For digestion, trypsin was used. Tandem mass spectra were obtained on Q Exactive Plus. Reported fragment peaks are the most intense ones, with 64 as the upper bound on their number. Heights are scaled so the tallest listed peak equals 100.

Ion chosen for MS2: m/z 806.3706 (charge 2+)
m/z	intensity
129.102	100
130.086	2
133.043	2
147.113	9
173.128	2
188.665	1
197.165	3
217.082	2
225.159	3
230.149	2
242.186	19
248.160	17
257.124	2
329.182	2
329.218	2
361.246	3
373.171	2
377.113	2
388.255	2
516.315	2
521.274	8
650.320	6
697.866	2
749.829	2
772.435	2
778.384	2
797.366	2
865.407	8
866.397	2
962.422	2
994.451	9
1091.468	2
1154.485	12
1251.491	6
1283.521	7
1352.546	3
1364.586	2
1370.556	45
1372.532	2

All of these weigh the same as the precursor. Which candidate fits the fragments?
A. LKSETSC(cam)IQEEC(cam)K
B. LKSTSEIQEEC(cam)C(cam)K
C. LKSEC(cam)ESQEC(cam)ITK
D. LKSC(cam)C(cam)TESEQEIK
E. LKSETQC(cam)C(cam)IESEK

C

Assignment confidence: 99%
Marked peaks:
  129.102 y1-H2O
  130.086 y1-NH3
  133.043 immonium C(cam)
  147.113 y1
  217.082 internal SE
  225.159 b2-NH3
  230.149 y2-H2O
  242.186 b2
  248.160 y2
  329.218 b3
  361.246 y3
  377.113 internal SEC(cam)
  521.274 y4
  650.320 y5
  749.829 y12^2
  778.384 y6
  797.366 precursor-H2O^2
  865.407 y7
  962.422 b8
  994.451 y8
  1091.468 b9
  1154.485 y9
  1251.491 b10
  1283.521 y10
  1352.546 y11-H2O
  1364.586 b11
  1370.556 y11